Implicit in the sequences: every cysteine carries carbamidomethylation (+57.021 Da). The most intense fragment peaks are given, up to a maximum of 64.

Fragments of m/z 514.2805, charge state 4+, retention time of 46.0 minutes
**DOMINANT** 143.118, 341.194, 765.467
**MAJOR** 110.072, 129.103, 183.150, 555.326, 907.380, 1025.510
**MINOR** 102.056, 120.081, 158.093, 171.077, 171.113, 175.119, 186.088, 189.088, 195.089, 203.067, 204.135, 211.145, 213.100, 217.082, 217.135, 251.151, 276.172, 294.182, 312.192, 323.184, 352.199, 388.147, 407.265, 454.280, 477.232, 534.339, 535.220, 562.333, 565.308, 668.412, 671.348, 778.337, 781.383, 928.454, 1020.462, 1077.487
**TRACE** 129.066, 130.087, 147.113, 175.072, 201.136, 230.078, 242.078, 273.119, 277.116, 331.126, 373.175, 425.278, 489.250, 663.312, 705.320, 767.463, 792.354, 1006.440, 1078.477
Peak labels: imm. E 102.056 | imm. H 110.072 | imm. F 120.081 | y1-H2O 129.103 | y1-NH3 130.087 | a2 143.118 | y1 147.113 | internal-GQ-CO 158.093 | b2 171.113 | internal-DS-CO 175.072 | internal-PI-CO 183.150 | internal-GQ 186.088 | internal-HG 195.089 | internal-DS 203.067 | y2 204.135 | internal-PI 211.145 | internal-IH 251.151 | internal-SGQ 273.119 | internal-FK 276.172 | internal-PIT-H2O 294.182 | internal-PIT 312.192 | y3-H2O 323.184 | y3 341.194 | internal-TIH 352.199 | b4 373.175 | internal-DSGQ 388.147 | internal-PITI 425.278 | y4 454.280 | y5 555.326 | internal-PITIH 562.333 | y6 668.412 | b7 705.320 | y7 765.467 | b10 1077.487
Peptide call: AVDSGQFKDEIVPITIHGK, probability 99%
Mods: none; Chemical formula: C92H148N24O29; Share of listed intensity explained: 69%; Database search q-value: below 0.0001; From protein: Acetyl-CoA C-acetyltransferase (atoB, A0A0B7GYD1); Protein positions: 192-210; Residues whose order the peaks leave open: A1-V2, D3-S4, G5-F7, K8-E10, I11-V12
Looks chimeric with: TDNAIPFSEFKDR (3+, m/z 513.92): y1 175.119 | b2 217.082 | b3 331.126 | y4 565.308 | y6 781.383 | y7 928.454 | y8 1025.510

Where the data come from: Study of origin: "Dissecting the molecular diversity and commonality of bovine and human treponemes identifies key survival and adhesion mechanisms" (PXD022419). Conditions of this sample: material: cell pellet. The enzyme used for digestion was trypsin. Note that the instrument was Q Exactive.